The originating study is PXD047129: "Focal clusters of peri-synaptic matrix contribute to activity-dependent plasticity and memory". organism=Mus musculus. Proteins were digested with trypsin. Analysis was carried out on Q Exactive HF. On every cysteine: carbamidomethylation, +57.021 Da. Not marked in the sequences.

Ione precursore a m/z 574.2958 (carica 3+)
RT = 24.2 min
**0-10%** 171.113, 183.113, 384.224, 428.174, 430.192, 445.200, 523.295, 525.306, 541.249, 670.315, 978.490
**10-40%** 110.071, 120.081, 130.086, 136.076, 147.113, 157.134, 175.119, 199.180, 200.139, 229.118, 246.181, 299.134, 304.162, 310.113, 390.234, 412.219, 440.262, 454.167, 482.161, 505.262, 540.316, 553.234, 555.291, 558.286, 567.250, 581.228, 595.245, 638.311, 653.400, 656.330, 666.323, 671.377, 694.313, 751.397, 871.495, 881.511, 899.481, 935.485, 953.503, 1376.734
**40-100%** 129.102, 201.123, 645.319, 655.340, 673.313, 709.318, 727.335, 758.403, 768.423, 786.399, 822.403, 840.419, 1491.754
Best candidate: DIKSDNILLGM(ox)DGSVK, probability 0.99
Modified residues: oxidation on M11
Chemical formula: C72H125N19O27S
Calculated mass: 1719.8713 Da
Matched intensity: 40%
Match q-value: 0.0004
Observed mass: 1719.866 Da
Residues the ladder does not order: D1-I2, K3-N6, G10-M11, G13-S14
Labelled peaks: 129.102 y1-H2O | 709.318 y7 | 822.403 y8 | 201.123 a2 | 758.403 a7 | 673.313 b6 | 645.319 a6 | 786.399 b7 | 147.113 y1 | 390.234 y4 | 229.118 b2 | 130.086 y1-NH3 | 505.262 y5 | 246.181 y2 | 899.481 b8 | 666.323 b12²⁺ | 935.485 y9 | 430.192 int(SDNI)